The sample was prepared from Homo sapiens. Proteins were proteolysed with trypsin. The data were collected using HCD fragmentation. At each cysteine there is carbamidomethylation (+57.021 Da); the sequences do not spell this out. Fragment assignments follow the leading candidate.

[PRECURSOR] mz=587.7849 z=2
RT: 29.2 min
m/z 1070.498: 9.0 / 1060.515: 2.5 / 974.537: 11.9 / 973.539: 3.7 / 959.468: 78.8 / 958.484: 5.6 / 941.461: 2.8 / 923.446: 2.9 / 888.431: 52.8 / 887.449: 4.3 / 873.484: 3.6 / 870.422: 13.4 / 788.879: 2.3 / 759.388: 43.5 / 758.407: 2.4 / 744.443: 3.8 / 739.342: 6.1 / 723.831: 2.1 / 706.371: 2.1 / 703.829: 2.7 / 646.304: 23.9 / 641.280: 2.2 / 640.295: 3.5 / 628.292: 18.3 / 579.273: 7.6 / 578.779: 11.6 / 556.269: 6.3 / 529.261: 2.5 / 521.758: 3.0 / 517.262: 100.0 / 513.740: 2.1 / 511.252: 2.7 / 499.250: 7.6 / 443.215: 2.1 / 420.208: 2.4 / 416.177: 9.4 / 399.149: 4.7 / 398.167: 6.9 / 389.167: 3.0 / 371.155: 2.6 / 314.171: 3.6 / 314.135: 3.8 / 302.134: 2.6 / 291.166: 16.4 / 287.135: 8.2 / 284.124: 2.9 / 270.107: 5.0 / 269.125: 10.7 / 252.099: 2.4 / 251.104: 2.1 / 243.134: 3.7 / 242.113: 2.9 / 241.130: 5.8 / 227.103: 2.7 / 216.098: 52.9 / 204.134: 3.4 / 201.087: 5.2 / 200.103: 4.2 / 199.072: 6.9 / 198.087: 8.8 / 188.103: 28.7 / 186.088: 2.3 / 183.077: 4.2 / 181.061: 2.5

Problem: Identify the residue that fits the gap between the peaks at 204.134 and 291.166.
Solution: Observed difference: 87.032. Matching residue: serine (S). Residue mass: 87.032.

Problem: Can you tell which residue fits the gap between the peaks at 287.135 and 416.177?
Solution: Here the gap is 129.042, a match for glutamate (E) with its residue mass of 129.043.

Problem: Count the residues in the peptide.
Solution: It has 11 residues.

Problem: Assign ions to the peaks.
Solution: y2 = 204.134 | y3 = 291.166 | y4 = 420.208 | y5 = 517.262 | y6 = 646.304 | y7 = 759.388 | y8 = 888.431 | y9 = 959.468 | y10 = 1060.515 | b2 = 216.098 | b3 = 287.135 | b4 = 416.177 | b5 = 529.261 | y5-H2O = 499.250 | y6-H2O = 628.292 | y8-H2O = 870.422 | y9-H2O = 941.461 | y10-H2O(2+) = 521.758 | b2-H2O = 198.087 | b2-NH3 = 199.072 | b3-H2O = 269.125 | b3-NH3 = 270.107 | b4-H2O = 398.167 | b4-NH3 = 399.149 | b5-H2O = 511.252 | b6-H2O = 640.295 | b6-NH3 = 641.280 | a2 = 188.103 | p-H2O(2+) = 578.779 | p-NH3(2+) = 579.273 | int. AE-H2O = 183.077 | int. AE = 201.087 | int. Q(deam)P = 227.103 | int. EL = 243.134 | int. TAE-H2O = 284.124 | int. TAE = 302.134 | int. PES = 314.135 | int. AEL = 314.171 | int. PESG = 371.155 | int. AELQ(deam) = 443.215

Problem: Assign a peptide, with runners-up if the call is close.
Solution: NTAELQ(deam)PESGK
Certainty: confident, 99%

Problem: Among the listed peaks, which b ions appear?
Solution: b2, b3, b4 and b5.